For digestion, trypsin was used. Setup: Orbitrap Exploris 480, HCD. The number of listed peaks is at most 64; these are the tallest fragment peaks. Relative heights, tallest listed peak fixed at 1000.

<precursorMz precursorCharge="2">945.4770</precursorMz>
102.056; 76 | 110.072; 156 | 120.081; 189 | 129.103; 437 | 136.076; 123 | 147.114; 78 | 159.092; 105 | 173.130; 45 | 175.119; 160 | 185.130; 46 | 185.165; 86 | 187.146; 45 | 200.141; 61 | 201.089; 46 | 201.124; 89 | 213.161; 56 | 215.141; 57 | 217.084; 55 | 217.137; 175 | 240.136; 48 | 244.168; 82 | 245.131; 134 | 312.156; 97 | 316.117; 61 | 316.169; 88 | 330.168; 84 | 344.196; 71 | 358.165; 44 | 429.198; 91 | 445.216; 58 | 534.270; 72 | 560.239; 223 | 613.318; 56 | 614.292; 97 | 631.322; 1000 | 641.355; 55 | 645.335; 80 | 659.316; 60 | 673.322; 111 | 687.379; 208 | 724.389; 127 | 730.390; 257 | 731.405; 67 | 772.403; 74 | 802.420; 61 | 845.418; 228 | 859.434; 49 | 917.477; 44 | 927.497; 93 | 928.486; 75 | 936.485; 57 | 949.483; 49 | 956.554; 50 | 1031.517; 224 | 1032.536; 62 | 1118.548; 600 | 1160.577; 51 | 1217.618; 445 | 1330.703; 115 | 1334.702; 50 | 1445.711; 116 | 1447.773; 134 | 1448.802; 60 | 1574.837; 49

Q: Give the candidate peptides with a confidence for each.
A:
- MLAEDIVSSVDVPPFDR (confident)

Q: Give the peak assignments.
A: 102.056 = immonium E, 120.081 = immonium F, 175.119 = y1, 185.130 = LA internal, 185.165 = IV-CO internal, 201.089 = AE internal, 213.161 = IV internal, 217.137 = a2, 245.131 = b2, 312.156 = DVP internal, 316.117 = AED internal, 316.169 = b3, 429.198 = LAED internal, 445.216 = b4, 534.270 = y4, 560.239 = b5, 614.292 = y5-NH3, 631.322 = y5, 673.322 = b6, 730.390 = y6, 845.418 = y7, 1031.517 = y9, 1118.548 = y10, 1217.618 = y11, 1330.703 = y12

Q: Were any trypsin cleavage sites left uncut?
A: Zero missed sites.

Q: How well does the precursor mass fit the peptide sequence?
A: Computed m/z 945.4693, giving +8.1 ppm error.